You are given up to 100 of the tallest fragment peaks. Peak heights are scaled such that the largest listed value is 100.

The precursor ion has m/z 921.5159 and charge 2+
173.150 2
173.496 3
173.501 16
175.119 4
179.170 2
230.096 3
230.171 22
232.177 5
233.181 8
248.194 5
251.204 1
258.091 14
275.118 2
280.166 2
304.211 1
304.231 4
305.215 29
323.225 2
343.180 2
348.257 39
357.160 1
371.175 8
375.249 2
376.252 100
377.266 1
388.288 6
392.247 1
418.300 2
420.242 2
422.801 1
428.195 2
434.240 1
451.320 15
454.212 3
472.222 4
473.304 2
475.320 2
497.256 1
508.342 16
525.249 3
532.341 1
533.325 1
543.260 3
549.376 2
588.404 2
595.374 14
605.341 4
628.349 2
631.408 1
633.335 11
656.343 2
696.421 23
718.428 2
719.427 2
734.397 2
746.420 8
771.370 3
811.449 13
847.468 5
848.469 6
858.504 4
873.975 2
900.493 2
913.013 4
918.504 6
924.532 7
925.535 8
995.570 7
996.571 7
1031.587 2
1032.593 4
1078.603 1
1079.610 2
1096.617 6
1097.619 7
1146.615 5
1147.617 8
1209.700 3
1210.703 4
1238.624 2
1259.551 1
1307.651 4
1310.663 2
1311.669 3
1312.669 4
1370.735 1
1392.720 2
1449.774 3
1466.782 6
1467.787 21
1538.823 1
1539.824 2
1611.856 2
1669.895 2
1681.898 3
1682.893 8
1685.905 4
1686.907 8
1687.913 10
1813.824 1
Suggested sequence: [TMTpro]-APC[Carbamidomethyl]LTALDTSGK[TMTpro], 99%
Calculated monoisotopic mass: 1841.0214 Da
Backbone bonds with an ion: 11 of 11
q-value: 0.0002
Source protein: Disco-interacting protein 2 homolog A (Dip2a, F1LZ43)
Location: 339-350
Organism: Rattus norvegicus
Precursor neutral mass: 1841.017 Da
Residues whose order the peaks leave open: none
Ions assigned: 376.252 b1+, 348.257 a1+, 305.215 tag ion, 696.421 y4+, 508.342 y2+, 451.320 y1+, 595.374 y3+, 258.091 int PC[Carbamidomethyl], 811.449 y5+, 633.335 b3+, 746.420 b4+, 371.175 int PC[Carbamidomethyl]L, 925.535 y6+ iso1, 924.532 y6+, 1097.619 y8+ iso1, 996.571 y7+ iso1, 995.570 y7+, 918.504 b6+, 1466.782 y11+, 1096.617 y8+, 847.468 b5+, 1146.615 b8+, 913.013 precursor-NH3++, 472.222 int PC[Carbamidomethyl]LT, 605.341 a3+, 1210.703 y9+ iso1, 543.260 int PC[Carbamidomethyl]LTA, 230.096 int PC[Carbamidomethyl]-CO, 1209.700 y9+, 1031.587 b7+, 900.493 b6-H2O+, 718.428 a4+, 656.343 int PC[Carbamidomethyl]LTAL, 473.304 b2+, 1079.610 y8-H2O+ iso1, 1078.603 y8-H2O+

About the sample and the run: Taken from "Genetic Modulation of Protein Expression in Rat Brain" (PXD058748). Organism of origin: Rattus norvegicus. Conditions of this sample: material: whole brain. The digesting enzyme was trypsin. Tandem mass spectra were obtained on Orbitrap Fusion by means of HCD fragmentation.